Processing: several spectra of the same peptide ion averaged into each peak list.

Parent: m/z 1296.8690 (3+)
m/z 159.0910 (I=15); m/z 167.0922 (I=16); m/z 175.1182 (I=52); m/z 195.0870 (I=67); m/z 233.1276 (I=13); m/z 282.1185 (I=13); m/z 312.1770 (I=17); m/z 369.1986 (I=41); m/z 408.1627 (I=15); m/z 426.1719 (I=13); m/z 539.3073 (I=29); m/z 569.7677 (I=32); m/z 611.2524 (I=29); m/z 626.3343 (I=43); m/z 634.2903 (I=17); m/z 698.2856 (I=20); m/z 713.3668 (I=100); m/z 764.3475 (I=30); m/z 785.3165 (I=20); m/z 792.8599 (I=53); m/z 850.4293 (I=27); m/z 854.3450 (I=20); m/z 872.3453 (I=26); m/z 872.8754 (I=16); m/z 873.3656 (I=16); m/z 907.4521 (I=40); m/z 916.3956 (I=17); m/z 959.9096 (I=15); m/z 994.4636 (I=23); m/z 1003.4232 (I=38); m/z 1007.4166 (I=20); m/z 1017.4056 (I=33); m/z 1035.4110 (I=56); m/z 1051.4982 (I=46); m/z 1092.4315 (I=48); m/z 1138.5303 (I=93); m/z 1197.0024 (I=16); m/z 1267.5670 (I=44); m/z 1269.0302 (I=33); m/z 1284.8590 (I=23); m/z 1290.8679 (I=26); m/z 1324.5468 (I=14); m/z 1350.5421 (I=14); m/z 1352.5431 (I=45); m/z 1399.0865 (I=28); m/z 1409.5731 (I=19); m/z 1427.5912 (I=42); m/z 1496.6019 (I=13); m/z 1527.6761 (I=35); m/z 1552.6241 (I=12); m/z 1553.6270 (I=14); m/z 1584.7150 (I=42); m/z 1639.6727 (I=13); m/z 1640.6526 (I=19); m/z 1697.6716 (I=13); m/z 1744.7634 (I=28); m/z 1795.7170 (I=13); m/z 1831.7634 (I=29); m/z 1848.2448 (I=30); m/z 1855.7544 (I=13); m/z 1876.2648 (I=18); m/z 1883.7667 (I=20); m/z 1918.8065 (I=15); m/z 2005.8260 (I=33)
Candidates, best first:
#1 HGSGSGQSSSYGPYGSGSGWSSSC[Carbamidomethyl]GPYESGSGHSSGLGHR 0.99
Mods: carbamidomethylation on C24
Assigned peaks: Imm-W (159.0910); a2 (167.0922); y1 (175.1182); b2 (195.0870); y4-NH3^2 (233.1276); b3 (282.1185); y2 (312.1770); y3 (369.1986); b5-H2O (408.1627); b5 (426.1719); y5 (539.3073); y12^2 (569.7677); b7 (611.2524); y6 (626.3343); y13^2 (634.2903); b8 (698.2856); y7 (713.3668); y15^2 (764.3475); b9 (785.3165); y16^2 (792.8599); y8 (850.4293); b10-H2O (854.3450); b10 (872.3453); y17^2 (872.8754); y17^2 isotope (873.3656); y9 (907.4521); y18^2 (916.3956); y19^2 (959.9096); y20^2 (1003.4232); a11 (1007.4166); b11-H2O (1017.4056); b11 (1035.4110); y11 (1051.4982); b12 (1092.4315); y12 (1138.5303); y24^2 (1197.0024); y13 (1267.5670); y26^2 (1269.0302); p-H2O^3 (1290.8679); a14 (1324.5468); y27^2 (1350.5421); b14 (1352.5431); y28^2 (1399.0865); b15 (1409.5731); y29^2 (1427.5912); b16 (1496.6019); y15 (1527.6761); y31^2 (1552.6241); b17 (1553.6270); y16 (1584.7150); y33^2 (1639.6727); b18 (1640.6526); b19 (1697.6716); y37-NH3^2 (1795.7170); y18 (1831.7634); a20 (1855.7544); y39^2 (1876.2648); b20 (1883.7667); y19 (1918.8065); y20 (2005.8260)

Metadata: Sample organism: Homo sapiens. Fragmentation technique: HCD.